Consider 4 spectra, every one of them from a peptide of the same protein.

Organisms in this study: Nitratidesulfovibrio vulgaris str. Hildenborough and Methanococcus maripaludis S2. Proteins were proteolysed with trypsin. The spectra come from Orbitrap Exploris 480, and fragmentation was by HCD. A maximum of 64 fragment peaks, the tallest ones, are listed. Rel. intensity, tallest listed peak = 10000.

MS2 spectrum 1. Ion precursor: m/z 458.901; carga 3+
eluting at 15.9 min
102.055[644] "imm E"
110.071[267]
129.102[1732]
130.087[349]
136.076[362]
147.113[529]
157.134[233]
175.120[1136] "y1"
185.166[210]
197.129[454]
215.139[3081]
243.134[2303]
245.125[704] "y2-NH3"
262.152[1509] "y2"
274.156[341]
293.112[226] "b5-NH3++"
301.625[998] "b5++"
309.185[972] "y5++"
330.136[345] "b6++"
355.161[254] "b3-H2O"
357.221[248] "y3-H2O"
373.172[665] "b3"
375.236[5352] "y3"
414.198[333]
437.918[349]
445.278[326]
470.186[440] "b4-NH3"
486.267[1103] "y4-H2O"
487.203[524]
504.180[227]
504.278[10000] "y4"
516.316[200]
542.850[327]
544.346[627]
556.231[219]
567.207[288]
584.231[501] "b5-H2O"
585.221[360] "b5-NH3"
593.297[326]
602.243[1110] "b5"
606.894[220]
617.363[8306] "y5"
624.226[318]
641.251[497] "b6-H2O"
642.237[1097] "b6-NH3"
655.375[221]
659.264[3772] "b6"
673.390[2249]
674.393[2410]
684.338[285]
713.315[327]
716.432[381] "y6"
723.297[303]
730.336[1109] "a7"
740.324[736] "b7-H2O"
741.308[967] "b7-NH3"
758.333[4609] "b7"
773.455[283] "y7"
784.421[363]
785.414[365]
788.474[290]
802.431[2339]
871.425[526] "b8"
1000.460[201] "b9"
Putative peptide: KDENDGVIEISR (confidence 0.99)
Looks chimeric with: IEEVNALK, 2+, precursor 458.26. Ions: y1 (147.113), b2 (243.134), y4 (445.278), y5 (544.346), y6 (673.390), y7 (802.431)

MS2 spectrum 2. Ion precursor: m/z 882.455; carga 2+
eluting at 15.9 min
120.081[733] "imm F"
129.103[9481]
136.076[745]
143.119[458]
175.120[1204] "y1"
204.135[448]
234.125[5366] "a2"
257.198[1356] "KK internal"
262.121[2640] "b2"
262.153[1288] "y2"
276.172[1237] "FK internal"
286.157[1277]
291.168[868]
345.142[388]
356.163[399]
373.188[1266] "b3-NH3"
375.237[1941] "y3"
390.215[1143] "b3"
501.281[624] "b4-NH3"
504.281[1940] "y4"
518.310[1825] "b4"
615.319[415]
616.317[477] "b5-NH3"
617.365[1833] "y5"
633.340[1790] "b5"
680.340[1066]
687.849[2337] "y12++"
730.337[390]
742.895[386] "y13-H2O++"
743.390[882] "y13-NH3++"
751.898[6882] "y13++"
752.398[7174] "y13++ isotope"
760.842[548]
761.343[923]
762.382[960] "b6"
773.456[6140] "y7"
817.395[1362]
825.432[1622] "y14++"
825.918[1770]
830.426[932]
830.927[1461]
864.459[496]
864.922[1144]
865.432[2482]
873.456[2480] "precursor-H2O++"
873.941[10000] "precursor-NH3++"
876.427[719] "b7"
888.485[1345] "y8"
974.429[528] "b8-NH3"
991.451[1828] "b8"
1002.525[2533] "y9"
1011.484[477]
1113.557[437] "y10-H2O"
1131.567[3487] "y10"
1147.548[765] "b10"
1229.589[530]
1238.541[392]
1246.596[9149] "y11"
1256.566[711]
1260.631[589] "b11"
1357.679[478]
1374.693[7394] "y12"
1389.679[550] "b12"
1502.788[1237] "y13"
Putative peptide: NFKKDENDGVIEISR (confidence 0.99)

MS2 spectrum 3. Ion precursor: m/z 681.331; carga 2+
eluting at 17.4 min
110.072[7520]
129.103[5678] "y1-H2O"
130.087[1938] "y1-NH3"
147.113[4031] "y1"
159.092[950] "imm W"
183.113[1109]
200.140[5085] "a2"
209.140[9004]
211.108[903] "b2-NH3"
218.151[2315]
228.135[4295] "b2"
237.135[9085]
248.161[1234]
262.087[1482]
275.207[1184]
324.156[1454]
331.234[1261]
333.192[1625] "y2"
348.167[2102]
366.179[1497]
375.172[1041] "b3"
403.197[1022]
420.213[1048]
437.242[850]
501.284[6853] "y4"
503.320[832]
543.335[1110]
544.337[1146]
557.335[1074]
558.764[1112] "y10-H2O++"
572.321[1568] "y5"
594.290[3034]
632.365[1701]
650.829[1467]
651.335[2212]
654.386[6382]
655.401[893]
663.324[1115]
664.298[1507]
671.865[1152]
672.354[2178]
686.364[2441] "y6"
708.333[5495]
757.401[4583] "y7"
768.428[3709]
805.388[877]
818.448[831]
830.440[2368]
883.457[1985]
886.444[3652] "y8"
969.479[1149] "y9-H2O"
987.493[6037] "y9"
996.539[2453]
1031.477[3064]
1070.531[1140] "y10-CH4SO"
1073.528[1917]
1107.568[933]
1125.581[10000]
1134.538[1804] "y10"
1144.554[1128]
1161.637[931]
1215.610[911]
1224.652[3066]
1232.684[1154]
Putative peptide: INM(+15.99)TEANAPAWK (confidence 0.99)
Looks chimeric with: HVELDNPPEIAK, 2+, precursor 681.35. Ions: y2 (218.151), b2 (237.135), y3 (331.234), b3 (366.179), y5 (557.335), b5 (594.290), y6 (654.386), b6 (708.333), y7 (768.428), b7 (805.388), y8 (883.457), y9 (996.539), b9 (1031.477), y10 (1125.581), b11 (1215.610), y11 (1224.652)

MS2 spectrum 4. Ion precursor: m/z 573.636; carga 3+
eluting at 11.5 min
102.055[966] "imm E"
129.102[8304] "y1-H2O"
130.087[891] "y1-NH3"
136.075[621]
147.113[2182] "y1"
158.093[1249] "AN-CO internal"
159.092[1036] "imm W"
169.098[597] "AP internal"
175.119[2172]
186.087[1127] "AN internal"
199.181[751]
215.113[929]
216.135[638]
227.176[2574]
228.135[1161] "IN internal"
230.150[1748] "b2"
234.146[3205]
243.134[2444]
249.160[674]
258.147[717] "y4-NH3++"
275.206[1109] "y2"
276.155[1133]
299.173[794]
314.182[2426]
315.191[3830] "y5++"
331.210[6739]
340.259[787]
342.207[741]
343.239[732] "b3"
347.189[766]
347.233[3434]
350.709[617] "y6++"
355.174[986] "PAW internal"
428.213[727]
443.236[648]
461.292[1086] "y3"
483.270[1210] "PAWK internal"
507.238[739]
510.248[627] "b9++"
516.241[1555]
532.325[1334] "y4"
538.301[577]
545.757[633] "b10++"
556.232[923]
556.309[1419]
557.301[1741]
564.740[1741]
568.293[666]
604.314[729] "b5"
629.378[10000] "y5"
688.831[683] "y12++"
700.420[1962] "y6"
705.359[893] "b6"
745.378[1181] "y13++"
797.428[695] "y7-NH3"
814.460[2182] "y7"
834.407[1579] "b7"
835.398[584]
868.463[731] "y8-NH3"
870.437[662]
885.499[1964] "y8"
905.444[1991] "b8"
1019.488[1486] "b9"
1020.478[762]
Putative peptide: TKINM(+15.99)TEANAPAWKK (confidence 0.99)

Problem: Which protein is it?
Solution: Tungsten containing formylmethanofuran dehydrogenase, subunit F (fwdF, Q6LXV1, Methanococcus maripaludis).

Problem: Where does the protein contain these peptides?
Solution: NFKKDENDGVIEISR (3-17), KDENDGVIEISR (6-17), TKINMTEANAPAWKK (331-345), INMTEANAPAWK (333-344).

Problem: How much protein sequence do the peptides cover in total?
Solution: Residue count: 30 covered of 352 total (9%).